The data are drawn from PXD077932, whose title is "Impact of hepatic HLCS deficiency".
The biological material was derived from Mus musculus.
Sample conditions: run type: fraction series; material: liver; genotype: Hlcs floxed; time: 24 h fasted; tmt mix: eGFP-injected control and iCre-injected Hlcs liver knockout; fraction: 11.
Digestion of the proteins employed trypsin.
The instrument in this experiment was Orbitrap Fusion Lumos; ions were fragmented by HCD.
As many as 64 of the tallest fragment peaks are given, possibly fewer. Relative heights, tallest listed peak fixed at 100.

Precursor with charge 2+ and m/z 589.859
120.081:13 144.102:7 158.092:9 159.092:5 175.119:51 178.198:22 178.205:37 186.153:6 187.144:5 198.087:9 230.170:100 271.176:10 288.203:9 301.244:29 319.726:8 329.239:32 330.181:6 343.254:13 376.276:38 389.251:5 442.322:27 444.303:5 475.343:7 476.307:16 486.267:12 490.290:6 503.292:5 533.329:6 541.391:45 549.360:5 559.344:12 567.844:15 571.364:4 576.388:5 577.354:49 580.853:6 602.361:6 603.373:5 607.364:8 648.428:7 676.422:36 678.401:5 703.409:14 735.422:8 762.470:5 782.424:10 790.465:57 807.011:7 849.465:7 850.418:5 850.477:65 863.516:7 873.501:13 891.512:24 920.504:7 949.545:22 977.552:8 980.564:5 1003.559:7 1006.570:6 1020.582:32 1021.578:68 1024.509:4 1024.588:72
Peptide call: [TMT6plex]-VFTVNTLR
Est. probability: 99%
PTMs: a TMT 6/10/11-plex tag on the N-terminus | Formula: C51[13C]4H92N13[15N]O14 | Intensity explained: 51% | Backbone bonds with an ion: 7 of 7 | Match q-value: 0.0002 | Neutral mass: 1177.703 Da
Peak annotations: {"120.08": "imm. F", "158.09": "y1-NH3", "175.12": "y1", "230.17": "whole tag", "271.18": "y2-NH3", "288.20": "y2", "301.24": "a1", "329.24": "b1", "389.25": "y3", "476.31": "b2", "486.27": "y4-NH3", "503.29": "y4", "549.36": "a3", "559.34": "b3-H2O", "577.35": "b3", "580.85": "parent-H2O²⁺", "602.36": "y5", "648.43": "a4", "676.42": "b4", "703.41": "y6", "762.47": "a5", "790.47": "b5", "850.48": "y7", "863.52": "a6", "873.50": "b6-H2O", "891.51": "b6"}